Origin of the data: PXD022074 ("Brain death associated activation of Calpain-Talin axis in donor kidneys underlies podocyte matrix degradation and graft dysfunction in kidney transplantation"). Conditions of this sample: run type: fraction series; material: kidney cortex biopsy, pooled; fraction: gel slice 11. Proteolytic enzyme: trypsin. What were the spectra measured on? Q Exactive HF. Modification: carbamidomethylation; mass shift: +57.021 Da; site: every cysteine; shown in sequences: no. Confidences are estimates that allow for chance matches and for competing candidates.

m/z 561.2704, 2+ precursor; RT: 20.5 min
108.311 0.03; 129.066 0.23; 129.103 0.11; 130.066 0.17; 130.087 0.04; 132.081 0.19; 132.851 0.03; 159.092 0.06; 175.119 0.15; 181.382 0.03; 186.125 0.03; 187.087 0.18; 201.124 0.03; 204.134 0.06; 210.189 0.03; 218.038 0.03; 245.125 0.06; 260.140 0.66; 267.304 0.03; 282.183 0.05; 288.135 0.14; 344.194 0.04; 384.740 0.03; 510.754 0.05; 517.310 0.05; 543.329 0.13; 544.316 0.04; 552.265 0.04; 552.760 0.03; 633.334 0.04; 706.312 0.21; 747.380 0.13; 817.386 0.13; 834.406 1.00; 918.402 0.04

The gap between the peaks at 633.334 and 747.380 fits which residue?
Observed 114.046, residue mass 114.043, matched to asparagine (N).

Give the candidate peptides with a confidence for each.
TWSNSRGEGK
Match confidence: 0.99

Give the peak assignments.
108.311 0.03 unknown; 129.066 0.23 unknown; 129.103 0.11 y1-H2O; 130.066 0.17 unknown; 130.087 0.04 y1-NH3; 132.081 0.19 unknown; 132.851 0.03 unknown; 159.092 0.06 immonium W; 175.119 0.15 unknown; 181.382 0.03 unknown; 186.125 0.03 y2-H2O; 187.087 0.18 unknown; 201.124 0.03 unknown; 204.134 0.06 y2; 210.189 0.03 unknown; 218.038 0.03 unknown; 245.125 0.06 unknown; 260.140 0.66 a2; 267.304 0.03 unknown; 282.183 0.05 unknown; 288.135 0.14 b2; 344.194 0.04 unknown; 384.740 0.03 unknown; 510.754 0.05 y9(2+); 517.310 0.05 unknown; 543.329 0.13 unknown; 544.316 0.04 unknown; 552.265 0.04 parent-H2O(2+); 552.760 0.03 parent-NH3(2+); 633.334 0.04 y6; 706.312 0.21 unknown; 747.380 0.13 y7; 817.386 0.13 y8-NH3; 834.406 1.00 y8; 918.402 0.04 b8

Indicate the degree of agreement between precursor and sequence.
The deviation from the calculated m/z of 561.2703 is +0.1 ppm.